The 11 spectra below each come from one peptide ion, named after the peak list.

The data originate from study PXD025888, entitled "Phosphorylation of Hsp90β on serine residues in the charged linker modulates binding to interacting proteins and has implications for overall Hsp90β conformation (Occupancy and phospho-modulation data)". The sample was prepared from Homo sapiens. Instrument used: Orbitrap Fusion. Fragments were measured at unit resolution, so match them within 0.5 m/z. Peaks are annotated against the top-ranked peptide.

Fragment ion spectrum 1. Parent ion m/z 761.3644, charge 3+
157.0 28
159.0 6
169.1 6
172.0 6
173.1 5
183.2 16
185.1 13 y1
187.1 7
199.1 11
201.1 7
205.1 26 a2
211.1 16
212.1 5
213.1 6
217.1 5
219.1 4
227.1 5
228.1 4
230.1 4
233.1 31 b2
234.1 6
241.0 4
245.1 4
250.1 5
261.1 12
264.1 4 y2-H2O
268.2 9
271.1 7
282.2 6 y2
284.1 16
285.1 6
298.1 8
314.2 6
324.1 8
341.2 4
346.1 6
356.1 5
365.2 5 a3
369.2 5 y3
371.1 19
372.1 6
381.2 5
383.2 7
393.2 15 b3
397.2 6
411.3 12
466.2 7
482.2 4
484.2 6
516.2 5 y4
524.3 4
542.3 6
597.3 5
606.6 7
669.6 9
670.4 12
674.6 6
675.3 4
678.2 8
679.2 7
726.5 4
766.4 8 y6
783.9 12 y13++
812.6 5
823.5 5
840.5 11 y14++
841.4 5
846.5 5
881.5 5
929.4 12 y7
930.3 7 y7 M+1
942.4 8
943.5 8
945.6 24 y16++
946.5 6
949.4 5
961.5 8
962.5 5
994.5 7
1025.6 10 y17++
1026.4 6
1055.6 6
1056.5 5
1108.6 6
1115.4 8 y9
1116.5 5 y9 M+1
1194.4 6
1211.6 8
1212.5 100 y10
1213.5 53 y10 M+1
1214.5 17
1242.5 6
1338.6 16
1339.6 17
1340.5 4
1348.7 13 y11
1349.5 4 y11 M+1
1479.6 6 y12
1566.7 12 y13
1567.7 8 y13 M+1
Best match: TMC[Carbamidomethyl]PLLSMK[Label:13C(6)15N(2)]PGEYSYFSPR[Label:13C(6)15N(4)] (99%)
Precursor error: +0.6 ppm
Protein's organism: Homo sapiens

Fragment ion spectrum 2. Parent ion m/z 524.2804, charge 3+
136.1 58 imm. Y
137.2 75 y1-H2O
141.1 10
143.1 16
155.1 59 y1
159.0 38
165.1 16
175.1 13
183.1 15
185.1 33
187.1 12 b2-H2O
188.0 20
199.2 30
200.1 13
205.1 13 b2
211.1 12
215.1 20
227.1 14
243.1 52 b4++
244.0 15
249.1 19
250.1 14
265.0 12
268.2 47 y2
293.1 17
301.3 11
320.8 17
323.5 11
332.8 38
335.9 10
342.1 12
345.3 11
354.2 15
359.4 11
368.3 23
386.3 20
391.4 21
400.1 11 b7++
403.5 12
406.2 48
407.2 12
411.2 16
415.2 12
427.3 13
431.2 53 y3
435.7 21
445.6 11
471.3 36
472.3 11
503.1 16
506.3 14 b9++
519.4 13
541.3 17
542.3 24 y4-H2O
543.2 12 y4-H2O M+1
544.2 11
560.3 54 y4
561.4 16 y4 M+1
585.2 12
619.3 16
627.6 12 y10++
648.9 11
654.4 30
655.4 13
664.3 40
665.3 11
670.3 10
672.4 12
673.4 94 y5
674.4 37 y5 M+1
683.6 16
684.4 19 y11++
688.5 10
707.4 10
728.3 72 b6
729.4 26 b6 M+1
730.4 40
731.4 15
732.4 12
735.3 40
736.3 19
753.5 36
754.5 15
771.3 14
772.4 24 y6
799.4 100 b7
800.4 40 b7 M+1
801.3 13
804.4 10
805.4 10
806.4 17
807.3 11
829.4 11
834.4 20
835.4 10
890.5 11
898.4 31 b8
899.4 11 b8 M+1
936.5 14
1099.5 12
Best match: GM[Oxidation]LR[Label:13C(6)15N(4)]EDAVLEYLK[Label:13C(6)15N(2)] (99%)
Precursor error: +0.1 ppm
Protein's organism: Homo sapiens

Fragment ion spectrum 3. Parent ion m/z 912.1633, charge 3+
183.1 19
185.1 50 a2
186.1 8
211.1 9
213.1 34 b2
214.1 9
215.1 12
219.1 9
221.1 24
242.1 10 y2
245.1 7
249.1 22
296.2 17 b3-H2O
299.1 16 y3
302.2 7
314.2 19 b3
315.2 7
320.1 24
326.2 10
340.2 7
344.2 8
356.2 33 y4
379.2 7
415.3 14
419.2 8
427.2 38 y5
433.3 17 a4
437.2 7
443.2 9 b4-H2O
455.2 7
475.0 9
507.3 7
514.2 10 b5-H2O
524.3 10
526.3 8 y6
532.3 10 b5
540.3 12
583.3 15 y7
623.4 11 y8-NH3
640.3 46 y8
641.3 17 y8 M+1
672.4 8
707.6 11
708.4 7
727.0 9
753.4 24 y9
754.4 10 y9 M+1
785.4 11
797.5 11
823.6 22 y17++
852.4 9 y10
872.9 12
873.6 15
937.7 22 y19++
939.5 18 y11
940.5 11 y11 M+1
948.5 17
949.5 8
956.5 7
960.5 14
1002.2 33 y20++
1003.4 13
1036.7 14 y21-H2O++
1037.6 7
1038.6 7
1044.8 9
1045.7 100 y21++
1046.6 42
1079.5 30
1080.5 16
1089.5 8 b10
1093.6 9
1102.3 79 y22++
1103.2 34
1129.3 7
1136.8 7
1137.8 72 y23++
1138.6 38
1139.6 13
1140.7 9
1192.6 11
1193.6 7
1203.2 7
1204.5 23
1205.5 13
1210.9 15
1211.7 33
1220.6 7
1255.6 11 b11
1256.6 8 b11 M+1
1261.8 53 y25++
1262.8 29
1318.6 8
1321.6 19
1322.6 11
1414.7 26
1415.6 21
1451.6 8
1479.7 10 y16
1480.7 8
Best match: VLTFALSEEVR[Label:13C(6)15N(4)]PQDTVSVIGGVAGGSK[Label:13C(6)15N(2)] (99%)
Precursor error: +0.5 ppm
Protein's organism: Homo sapiens

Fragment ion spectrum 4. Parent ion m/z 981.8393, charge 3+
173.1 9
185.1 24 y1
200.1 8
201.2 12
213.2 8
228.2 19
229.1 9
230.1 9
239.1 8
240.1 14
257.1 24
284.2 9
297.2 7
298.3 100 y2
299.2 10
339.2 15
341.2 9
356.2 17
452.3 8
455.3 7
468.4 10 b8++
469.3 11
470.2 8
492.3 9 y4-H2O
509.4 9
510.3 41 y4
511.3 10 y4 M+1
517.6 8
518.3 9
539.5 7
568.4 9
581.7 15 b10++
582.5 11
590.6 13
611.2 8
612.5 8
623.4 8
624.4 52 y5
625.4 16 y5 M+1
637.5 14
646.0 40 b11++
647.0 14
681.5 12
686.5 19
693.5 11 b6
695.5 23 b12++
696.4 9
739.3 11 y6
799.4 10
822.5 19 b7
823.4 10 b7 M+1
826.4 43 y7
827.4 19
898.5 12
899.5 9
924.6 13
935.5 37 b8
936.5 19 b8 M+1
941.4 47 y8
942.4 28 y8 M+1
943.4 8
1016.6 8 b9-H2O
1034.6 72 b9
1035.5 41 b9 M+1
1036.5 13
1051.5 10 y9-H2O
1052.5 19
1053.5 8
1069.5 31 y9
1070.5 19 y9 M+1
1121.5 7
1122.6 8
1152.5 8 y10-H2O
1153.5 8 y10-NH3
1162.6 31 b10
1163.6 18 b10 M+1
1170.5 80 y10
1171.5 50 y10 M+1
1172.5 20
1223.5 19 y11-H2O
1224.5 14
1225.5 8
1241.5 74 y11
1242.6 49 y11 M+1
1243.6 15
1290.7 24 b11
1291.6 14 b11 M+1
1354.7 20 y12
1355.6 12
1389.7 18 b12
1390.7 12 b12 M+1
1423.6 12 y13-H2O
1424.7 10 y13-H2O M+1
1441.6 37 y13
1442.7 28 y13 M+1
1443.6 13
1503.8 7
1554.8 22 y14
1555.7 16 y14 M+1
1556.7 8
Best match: K[Label:13C(6)15N(2)]PTETQELVQQVLSLATQDSDNPDLR[Label:13C(6)15N(4)] (99%)
Precursor error: +0.3 ppm
Protein's organism: Homo sapiens

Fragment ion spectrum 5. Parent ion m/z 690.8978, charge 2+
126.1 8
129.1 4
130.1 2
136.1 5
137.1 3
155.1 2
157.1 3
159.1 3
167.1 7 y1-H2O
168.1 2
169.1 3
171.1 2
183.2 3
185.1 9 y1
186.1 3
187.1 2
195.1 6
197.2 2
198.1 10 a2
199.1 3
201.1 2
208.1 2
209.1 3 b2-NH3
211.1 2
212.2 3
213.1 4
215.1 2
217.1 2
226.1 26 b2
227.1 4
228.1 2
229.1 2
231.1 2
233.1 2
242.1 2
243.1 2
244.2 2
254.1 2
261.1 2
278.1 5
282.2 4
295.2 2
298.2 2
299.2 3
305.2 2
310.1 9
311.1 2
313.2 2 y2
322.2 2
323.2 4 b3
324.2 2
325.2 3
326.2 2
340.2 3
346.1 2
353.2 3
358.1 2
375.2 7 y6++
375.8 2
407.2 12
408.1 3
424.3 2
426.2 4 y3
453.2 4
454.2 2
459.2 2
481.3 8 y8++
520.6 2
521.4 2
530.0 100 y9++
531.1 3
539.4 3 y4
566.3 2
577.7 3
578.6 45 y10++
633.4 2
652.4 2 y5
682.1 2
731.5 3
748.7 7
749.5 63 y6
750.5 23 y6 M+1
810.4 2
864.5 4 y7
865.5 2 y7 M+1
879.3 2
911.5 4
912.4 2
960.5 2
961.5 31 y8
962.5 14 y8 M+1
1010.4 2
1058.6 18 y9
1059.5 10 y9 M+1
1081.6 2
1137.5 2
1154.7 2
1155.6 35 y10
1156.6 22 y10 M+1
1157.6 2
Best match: PQPPPDPLLLQR[Label:13C(6)15N(4)] (99%)
Precursor error: +0.7 ppm
Protein's organism: Homo sapiens

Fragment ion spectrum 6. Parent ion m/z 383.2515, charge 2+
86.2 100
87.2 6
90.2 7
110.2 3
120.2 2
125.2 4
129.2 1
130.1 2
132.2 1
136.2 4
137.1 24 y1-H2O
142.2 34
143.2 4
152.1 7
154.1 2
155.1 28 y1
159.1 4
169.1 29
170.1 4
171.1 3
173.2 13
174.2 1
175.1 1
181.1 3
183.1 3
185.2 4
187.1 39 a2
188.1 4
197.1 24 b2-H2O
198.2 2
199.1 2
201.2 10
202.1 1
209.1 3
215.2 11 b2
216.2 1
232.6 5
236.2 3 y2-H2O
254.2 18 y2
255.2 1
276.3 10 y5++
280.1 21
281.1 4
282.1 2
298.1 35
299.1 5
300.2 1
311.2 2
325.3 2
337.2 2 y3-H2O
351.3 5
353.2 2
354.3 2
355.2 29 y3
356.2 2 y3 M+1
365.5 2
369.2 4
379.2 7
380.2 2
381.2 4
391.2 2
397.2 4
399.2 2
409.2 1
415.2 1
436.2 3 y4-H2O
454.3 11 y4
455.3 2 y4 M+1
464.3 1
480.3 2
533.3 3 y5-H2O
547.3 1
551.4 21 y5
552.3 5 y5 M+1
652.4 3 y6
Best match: ITPVTVK[Label:13C(6)15N(2)] (99%)
Precursor error: -0.4 ppm
Protein's organism: Homo sapiens

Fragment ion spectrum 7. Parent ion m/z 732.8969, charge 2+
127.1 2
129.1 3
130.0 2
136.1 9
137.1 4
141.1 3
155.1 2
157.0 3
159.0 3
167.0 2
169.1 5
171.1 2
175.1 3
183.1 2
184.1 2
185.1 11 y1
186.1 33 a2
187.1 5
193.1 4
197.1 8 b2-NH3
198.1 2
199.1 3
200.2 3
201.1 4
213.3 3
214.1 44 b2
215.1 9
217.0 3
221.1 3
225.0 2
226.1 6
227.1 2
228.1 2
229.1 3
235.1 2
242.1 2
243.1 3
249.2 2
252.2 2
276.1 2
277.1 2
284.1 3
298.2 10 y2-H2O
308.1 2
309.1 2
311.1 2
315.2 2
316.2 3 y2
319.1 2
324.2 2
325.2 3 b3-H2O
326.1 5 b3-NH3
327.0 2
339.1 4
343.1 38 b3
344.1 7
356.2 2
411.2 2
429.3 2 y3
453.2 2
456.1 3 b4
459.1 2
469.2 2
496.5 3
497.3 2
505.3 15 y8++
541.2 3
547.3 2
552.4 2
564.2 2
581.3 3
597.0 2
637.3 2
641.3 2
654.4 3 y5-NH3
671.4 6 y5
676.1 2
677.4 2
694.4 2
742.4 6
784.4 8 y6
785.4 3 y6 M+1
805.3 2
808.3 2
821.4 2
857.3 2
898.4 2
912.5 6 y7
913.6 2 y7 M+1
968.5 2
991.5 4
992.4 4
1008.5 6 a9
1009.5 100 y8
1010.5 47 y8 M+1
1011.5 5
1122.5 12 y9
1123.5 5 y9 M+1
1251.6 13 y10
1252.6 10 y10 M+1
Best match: NVEIPQLNQLMR[Label:13C(6)15N(4)] (99%)
Precursor error: -0.1 ppm
Protein's organism: Homo sapiens

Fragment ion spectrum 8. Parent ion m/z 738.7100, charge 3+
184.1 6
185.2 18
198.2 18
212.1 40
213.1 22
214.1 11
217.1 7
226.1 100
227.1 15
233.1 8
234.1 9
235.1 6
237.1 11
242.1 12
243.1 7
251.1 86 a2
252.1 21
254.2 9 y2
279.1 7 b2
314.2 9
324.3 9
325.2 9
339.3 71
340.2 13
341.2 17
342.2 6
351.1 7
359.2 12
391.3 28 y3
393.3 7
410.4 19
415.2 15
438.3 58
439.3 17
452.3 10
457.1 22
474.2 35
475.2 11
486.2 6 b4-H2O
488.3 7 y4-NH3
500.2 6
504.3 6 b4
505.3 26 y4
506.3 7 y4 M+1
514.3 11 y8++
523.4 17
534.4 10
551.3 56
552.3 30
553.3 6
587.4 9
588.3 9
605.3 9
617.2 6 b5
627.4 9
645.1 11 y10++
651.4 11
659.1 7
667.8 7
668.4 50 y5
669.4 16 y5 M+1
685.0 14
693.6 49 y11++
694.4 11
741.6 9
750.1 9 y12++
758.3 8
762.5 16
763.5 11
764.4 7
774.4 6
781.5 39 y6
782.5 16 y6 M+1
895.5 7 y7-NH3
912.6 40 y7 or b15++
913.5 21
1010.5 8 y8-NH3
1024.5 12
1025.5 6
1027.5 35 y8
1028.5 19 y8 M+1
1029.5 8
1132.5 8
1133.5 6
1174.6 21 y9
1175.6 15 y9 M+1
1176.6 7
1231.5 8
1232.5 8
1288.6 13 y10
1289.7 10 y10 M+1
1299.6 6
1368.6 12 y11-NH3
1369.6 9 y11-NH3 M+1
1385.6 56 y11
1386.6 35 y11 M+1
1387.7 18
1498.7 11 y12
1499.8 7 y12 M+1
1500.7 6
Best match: DYPQLVLPNFDMLYNHVK[Label:13C(6)15N(2)] (99%)
Precursor error: +0.5 ppm
Protein's organism: Homo sapiens

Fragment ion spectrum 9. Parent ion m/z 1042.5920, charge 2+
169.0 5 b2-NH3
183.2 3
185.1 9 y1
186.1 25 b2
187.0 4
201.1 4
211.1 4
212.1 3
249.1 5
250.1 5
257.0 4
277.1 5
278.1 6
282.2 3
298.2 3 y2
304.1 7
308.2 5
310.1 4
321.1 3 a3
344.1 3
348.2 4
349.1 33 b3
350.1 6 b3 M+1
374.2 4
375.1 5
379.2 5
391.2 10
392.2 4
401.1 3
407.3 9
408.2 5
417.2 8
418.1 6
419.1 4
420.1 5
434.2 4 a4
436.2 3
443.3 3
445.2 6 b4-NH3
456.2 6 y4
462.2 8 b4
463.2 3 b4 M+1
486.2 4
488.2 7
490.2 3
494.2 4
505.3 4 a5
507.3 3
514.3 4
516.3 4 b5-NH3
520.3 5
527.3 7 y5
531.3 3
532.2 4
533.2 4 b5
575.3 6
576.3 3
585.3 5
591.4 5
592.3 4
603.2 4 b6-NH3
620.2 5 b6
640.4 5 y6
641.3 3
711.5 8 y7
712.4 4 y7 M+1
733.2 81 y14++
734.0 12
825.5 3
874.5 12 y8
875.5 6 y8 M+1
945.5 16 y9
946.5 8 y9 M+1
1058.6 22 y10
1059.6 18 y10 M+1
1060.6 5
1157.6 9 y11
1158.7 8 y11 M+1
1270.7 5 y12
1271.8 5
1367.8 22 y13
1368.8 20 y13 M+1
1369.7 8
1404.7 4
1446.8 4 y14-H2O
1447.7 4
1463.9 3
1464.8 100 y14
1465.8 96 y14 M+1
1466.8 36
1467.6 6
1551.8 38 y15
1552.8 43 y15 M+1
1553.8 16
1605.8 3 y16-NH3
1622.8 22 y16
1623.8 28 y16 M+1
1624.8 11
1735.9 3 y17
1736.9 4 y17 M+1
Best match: ANYLASPPLVIAYAIAGTIR[Label:13C(6)15N(4)] (99%)
Precursor error: -0.5 ppm
Protein's organism: Homo sapiens

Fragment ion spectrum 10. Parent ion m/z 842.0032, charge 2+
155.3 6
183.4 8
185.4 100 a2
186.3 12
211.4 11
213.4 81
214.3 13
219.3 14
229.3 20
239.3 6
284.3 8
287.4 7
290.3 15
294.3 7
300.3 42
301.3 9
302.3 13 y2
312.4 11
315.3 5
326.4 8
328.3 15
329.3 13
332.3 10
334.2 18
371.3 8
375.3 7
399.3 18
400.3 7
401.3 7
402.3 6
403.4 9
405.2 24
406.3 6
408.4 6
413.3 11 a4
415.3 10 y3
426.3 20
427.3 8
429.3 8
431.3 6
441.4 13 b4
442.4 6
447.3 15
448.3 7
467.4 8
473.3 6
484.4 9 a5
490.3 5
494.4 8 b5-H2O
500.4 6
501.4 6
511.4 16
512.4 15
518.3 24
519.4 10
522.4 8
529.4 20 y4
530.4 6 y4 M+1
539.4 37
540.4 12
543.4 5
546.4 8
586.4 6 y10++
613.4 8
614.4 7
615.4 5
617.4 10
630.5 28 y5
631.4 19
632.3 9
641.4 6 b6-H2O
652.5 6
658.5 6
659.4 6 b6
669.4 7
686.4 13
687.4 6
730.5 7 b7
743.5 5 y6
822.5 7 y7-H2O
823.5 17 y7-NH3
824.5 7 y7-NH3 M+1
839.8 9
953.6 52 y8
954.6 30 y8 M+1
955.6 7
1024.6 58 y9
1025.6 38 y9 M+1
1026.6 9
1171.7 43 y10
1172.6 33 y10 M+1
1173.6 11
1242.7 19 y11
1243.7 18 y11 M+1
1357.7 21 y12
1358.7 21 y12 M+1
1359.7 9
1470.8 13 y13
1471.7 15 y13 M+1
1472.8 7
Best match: LVLDAFALPLTNLFK[Label:13C(6)15N(2)] (99%)
Precursor error: +1.2 ppm
Protein's organism: Homo sapiens

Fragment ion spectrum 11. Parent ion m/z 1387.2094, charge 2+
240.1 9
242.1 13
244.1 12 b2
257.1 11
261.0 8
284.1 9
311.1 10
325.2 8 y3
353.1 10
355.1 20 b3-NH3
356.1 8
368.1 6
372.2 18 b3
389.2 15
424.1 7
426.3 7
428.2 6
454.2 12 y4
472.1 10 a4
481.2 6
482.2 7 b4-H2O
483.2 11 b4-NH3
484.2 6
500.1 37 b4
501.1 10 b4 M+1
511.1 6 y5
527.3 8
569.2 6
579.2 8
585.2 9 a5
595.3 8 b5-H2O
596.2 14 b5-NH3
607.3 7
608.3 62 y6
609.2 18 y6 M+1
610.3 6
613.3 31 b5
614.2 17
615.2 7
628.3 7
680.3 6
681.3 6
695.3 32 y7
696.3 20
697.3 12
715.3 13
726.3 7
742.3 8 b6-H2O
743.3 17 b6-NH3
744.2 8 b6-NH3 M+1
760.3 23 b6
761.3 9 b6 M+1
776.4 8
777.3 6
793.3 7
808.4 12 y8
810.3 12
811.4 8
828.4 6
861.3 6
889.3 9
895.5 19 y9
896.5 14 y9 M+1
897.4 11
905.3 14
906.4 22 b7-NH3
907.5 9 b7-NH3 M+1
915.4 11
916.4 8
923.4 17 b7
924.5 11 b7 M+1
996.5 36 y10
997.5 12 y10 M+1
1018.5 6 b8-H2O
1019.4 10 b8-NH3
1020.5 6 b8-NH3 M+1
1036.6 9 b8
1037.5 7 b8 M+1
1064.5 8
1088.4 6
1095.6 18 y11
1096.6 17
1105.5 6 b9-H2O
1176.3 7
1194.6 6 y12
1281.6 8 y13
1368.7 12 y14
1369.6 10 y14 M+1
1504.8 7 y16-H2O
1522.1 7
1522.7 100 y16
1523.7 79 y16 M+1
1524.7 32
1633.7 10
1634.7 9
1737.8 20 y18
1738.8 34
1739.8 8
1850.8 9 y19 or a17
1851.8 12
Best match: NEQQLFYISQPGSSVVTSLSPGEAVK[Label:13C(6)15N(2)] (99%)
Precursor error: -0.7 ppm
Protein's organism: Homo sapiens